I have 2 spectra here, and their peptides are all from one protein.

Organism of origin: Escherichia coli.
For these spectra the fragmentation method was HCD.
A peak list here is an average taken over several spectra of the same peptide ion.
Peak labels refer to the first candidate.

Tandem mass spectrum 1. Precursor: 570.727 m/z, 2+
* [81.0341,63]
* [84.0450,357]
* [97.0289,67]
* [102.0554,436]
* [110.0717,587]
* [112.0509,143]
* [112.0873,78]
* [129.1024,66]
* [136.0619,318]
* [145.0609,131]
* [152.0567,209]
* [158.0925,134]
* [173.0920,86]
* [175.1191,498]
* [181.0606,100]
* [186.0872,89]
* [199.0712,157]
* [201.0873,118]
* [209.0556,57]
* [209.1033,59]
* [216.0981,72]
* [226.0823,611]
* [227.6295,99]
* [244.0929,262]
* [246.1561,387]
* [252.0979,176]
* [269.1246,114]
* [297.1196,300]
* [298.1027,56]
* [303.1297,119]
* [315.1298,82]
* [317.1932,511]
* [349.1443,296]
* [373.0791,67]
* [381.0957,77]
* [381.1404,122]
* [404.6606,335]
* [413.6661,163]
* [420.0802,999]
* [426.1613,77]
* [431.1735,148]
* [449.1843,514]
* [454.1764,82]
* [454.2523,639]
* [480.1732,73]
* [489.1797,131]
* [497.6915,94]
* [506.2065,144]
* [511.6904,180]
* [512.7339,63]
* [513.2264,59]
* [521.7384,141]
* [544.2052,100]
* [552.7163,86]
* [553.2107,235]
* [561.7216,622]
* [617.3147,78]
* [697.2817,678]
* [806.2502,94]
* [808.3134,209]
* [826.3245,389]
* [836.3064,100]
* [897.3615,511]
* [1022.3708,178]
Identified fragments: E-H2O immonium = 84.0450, a1 = 102.0554, H immonium = 110.0717, R-NH3 immonium = 112.0873, y1-NH3 = 158.0925, internal AE-CO = 173.0920, y1 = 175.1191, internal NA = 186.0872, internal AE = 201.0873, internal HA = 209.1033, a2 = 216.0981, b2-H2O = 226.0823, y4²⁺ = 227.6295, b2 = 244.0929, y2 = 246.1561, b3-H2O = 297.1196, b3-NH3 = 298.1027, b3 = 315.1298, y3 = 317.1932, y5²⁺ = 349.1443, internal EY[Phospho] = 373.0791, internal Y[Phospho]H = 381.0957, y6-H2O²⁺ = 404.6606, y6²⁺ = 413.6661, b4-H2O = 426.1613, y7²⁺ = 449.1843, y4 = 454.2523, y8-NH3²⁺ = 497.6915, y8²⁺ = 506.2065, precursor-H3PO4²⁺ = 521.7384, precursor-H2O²⁺ = 561.7216, y5 = 697.2817, b6-H2O = 806.2502, y6-H2O = 808.3134, y6 = 826.3245, y7 = 897.3615
Candidate: ENAEY[Phospho]HAAR
Estimated confidence: 99%
Competing matches: -

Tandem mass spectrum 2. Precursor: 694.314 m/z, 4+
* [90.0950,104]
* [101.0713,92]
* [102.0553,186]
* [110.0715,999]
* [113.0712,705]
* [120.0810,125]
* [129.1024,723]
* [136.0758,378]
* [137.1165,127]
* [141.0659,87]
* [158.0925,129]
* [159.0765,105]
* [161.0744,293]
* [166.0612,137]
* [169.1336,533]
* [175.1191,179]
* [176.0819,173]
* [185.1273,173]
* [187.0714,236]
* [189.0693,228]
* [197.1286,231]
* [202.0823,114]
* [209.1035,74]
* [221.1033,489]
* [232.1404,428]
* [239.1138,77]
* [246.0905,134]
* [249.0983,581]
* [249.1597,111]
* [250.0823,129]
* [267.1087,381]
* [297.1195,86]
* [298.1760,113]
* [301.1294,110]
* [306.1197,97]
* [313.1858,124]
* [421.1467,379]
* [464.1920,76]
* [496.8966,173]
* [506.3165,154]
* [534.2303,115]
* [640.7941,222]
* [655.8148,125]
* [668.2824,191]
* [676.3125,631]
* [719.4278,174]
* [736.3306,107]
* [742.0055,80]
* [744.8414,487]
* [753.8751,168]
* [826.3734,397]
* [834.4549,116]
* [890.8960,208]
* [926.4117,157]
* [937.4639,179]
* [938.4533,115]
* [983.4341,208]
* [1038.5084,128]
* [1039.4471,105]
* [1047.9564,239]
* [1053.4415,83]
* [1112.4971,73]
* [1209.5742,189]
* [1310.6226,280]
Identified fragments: Q immonium = 101.0713, a1 = 102.0553, H immonium = 110.0715, F immonium = 120.0810, Y immonium = 136.0758, y1-NH3 = 158.0925, internal EG-CO = 159.0765, y1 = 175.1191, internal EG = 187.0714, internal HA = 209.1035, y2 = 232.1404, a2 = 239.1138, b2-H2O = 249.0983, b2 = 267.1087, internal YH = 301.1294, b3-H2O = 306.1197, b4-H2O = 421.1467, y4 = 464.1920, y13³⁺ = 496.8966, b5-H2O = 534.2303, y11²⁺ = 640.7941, y6 = 668.2824, y12²⁺ = 676.3125, y13-NH3²⁺ = 736.3306, y13²⁺ = 744.8414, y14²⁺ = 826.3734, y15²⁺ = 890.8960, y16²⁺ = 926.4117, y17²⁺ = 983.4341, y18-NH3²⁺ = 1039.4471, y18²⁺ = 1047.9564, y9 = 1053.4415
Candidate: EHGDLKENAEYHAAREQQGFCEGR
Estimated confidence: 99%
Competing matches: -

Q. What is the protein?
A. Transcription elongation factor GreA (greA, P0A6W5).

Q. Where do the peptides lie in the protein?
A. EHGDLKENAEYHAAREQQGFCEGR (38-61), ENAEYHAAR (44-52).

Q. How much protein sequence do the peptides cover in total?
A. 15% of the protein: 24 of 158 residues.